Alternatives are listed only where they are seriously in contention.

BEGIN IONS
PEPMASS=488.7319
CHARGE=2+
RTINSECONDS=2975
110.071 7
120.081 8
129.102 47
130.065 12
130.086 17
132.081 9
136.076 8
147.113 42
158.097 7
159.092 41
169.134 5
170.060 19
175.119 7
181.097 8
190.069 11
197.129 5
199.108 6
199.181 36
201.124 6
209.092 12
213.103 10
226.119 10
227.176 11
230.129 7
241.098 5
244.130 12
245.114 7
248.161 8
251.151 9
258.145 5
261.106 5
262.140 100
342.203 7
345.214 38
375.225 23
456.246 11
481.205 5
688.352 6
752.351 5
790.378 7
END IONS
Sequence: WANMEPTK
Confidence: very strong
Next best: nothing close
PTMs: none; Backbone bonds with an ion: 4 of 7; From protein: Metallo-beta-lactamase domain protein (fprA, D5RFV7); Taxon: Fusobacterium nucleatum; Order taken from the database: A2-E5
Peaks accounted for: 147.113 y1; 248.161 y2; 345.214 y3; 790.378 y7; 129.102 y1-H2O; 130.086 y1-NH3; 456.246 y4-H2O; 230.129 a2; 159.092 Imm-W

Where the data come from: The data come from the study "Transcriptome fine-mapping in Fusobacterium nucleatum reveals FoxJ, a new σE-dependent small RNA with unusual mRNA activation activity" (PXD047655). The sample analysed here came from Fusobacterium nucleatum subsp. nucleatum ATCC 23726. Recorded for this sample: strain: ATCC 23726; material: cells; genome: NZ_CP028109.1. The peptides result from digestion with trypsin. Mass spectrometer: Orbitrap Fusion. Fragmentation method: HCD.